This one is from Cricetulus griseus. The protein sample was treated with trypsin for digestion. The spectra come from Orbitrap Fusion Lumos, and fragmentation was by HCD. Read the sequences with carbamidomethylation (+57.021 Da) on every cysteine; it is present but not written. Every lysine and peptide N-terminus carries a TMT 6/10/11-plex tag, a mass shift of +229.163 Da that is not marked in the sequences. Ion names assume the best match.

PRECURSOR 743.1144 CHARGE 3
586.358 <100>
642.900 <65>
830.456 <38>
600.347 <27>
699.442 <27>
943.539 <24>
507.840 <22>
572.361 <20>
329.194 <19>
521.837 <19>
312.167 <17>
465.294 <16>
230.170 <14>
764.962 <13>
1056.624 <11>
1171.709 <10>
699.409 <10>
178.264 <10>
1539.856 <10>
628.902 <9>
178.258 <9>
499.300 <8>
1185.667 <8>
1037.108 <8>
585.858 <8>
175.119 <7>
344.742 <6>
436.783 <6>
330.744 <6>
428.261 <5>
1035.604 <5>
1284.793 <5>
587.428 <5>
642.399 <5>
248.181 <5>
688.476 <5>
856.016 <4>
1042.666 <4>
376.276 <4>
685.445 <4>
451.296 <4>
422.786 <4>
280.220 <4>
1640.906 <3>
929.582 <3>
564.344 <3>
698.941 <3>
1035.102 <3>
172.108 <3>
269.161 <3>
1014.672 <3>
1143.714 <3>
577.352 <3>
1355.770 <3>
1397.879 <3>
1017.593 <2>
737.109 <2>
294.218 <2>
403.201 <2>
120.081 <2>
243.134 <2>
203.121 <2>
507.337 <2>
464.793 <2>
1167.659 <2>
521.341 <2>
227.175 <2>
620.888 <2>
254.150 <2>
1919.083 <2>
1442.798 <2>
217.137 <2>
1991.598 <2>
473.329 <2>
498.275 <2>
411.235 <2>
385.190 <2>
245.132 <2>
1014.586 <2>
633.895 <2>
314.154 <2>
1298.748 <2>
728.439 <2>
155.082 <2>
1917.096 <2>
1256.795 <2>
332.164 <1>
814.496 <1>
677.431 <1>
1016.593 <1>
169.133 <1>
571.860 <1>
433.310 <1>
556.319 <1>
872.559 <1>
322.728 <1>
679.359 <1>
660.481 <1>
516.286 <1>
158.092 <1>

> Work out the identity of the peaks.
| m/z | ion |
|---|---|
| 175.119 | y1+ |
| 329.194 | y3+ |
| 428.261 | y4+ |
| 499.300 | y5+ |
| 600.347 | y6+ |
| 699.409 | y7+ |
| 830.456 | y8+ |
| 943.539 | y9+ |
| 1056.624 | y10+ |
| 1185.667 | y11+ |
| 1298.748 | y12+ |
| 1355.770 | y13+ |
| 1442.798 | y14+ |
| 1539.856 | y15+ |
| 1640.906 | y16+ |
| 587.428 | b1+ |
| 294.218 | b1++ |
| 688.476 | b2+ |
| 344.742 | b2++ |
| 872.559 | b4+ |
| 436.783 | b4++ |
| 929.582 | b5+ |
| 465.294 | b5++ |
| 1042.666 | b6+ |
| 521.837 | b6++ |
| 1171.709 | b7+ |
| 586.358 | b7++ |
| 1284.793 | b8+ |
| 642.900 | b8++ |
| 1397.879 | b9+ |
| 699.442 | b9++ |
| 764.962 | b10++ |
| 814.496 | b11++ |
| 158.092 | y1-NH3+ |
| 312.167 | y3-NH3+ |
| 411.235 | y4-NH3+ |
| 1167.659 | y11-H2O+ |
| 577.352 | b7-H2O++ |
| 633.895 | b8-H2O++ |
| 856.016 | b12-H2O++ |
| 660.481 | a2+ |
| 1014.672 | a6+ |
| 1143.714 | a7+ |
| 1256.795 | a8+ |
| 737.109 | prec-H2O+++ |
| 155.082 | int PG |
| 217.137 | int LM-CO |
| 227.175 | int LL |
| 243.134 | int LE |
| 245.132 | int LM |
| 254.150 | int VPG |
| 314.154 | int MVT-H2O |
| 332.164 | int MVT |
| 403.201 | int MVTA |
| 230.170 | whole tag |

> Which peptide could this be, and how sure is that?
KTPSGLELLMVTAVPGR
Probability correct: 99%

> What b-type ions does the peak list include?
b1, b2, b4, b5, b6, b7, b8, b9, b10 and b11.

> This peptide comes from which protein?
Glutathione reductase (Gsr, A0A3L7IJ87), residues 276 to 292.